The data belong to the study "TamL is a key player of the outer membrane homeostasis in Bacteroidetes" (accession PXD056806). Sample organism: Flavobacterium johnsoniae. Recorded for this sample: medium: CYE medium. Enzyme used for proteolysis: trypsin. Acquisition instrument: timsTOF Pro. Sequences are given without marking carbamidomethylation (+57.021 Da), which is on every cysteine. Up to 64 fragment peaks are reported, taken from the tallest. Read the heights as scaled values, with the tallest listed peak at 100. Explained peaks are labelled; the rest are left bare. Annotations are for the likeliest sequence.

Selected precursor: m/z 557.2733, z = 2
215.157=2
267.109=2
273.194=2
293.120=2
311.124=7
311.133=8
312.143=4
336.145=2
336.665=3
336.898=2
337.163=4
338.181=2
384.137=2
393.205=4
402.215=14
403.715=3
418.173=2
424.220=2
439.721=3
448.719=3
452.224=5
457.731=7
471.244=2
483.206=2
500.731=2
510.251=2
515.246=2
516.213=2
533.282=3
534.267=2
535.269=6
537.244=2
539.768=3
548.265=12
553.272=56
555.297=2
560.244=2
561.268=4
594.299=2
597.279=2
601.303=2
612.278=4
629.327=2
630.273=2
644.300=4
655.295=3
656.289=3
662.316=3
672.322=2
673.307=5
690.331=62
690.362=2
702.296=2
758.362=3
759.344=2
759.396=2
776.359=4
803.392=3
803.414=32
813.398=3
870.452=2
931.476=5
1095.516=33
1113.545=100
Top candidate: unknown
Observed mass: 1112.532 Da